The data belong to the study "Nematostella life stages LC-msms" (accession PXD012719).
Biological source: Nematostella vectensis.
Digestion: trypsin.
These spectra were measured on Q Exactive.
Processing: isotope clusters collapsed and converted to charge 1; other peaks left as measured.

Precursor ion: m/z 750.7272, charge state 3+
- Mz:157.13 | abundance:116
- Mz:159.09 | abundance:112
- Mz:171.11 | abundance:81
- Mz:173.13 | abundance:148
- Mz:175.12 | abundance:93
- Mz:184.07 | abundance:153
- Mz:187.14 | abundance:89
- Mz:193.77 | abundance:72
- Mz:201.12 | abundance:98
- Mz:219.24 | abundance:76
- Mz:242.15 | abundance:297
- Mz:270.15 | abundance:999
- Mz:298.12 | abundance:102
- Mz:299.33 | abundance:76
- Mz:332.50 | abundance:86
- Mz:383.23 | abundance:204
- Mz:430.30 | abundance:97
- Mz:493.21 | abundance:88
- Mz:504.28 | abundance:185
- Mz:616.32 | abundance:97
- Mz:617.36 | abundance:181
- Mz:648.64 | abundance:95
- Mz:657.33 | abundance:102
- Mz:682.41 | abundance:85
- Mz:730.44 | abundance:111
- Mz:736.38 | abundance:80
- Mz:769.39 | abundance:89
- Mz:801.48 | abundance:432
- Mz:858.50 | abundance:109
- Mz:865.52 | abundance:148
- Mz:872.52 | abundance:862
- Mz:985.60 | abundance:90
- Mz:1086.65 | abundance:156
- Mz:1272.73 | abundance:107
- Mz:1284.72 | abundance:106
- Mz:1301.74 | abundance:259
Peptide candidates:
- (ac)-AGVISSSSSMSQTIAAILDTLR (0.99)
Mods: acetylation on the N-terminus; Matched intensity: 67%; Bonds covered: 11 of 21; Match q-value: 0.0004; Source protein: Serine/threonine-protein kinase ATR-like N-HEAT region domain-containing protein (NEMVEDRAFT_v1g232128, A7RQJ1)
Peak annotations:
- Mz:157.13 | abundance:116 | assignment:unknown
- Mz:159.09 | abundance:112 | assignment:unknown
- Mz:171.11 | abundance:81 | assignment:unknown
- Mz:173.13 | abundance:148 | assignment:int(IS-CO)
- Mz:175.12 | abundance:93 | assignment:y(1)
- Mz:184.07 | abundance:153 | assignment:unknown
- Mz:187.14 | abundance:89 | assignment:unknown
- Mz:193.77 | abundance:72 | assignment:unknown
- Mz:201.12 | abundance:98 | assignment:int(IS)
- Mz:219.24 | abundance:76 | assignment:unknown
- Mz:242.15 | abundance:297 | assignment:a(3)
- Mz:270.15 | abundance:999 | assignment:b(3)
- Mz:298.12 | abundance:102 | assignment:unknown
- Mz:299.33 | abundance:76 | assignment:unknown
- Mz:332.50 | abundance:86 | assignment:unknown
- Mz:383.23 | abundance:204 | assignment:b(4)
- Mz:430.30 | abundance:97 | assignment:unknown
- Mz:493.21 | abundance:88 | assignment:unknown
- Mz:504.28 | abundance:185 | assignment:y(4)
- Mz:616.32 | abundance:97 | assignment:unknown
- Mz:617.36 | abundance:181 | assignment:y(5)
- Mz:648.64 | abundance:95 | assignment:unknown
- Mz:657.33 | abundance:102 | assignment:unknown
- Mz:682.41 | abundance:85 | assignment:unknown
- Mz:730.44 | abundance:111 | assignment:y(6)
- Mz:736.38 | abundance:80 | assignment:unknown
- Mz:769.39 | abundance:89 | assignment:unknown
- Mz:801.48 | abundance:432 | assignment:y(7)
- Mz:858.50 | abundance:109 | assignment:unknown
- Mz:865.52 | abundance:148 | assignment:unknown
- Mz:872.52 | abundance:862 | assignment:y(8)
- Mz:985.60 | abundance:90 | assignment:y(9)
- Mz:1086.65 | abundance:156 | assignment:y(10)
- Mz:1272.73 | abundance:107 | assignment:unknown
- Mz:1284.72 | abundance:106 | assignment:y(12)-NH3
- Mz:1301.74 | abundance:259 | assignment:y(12)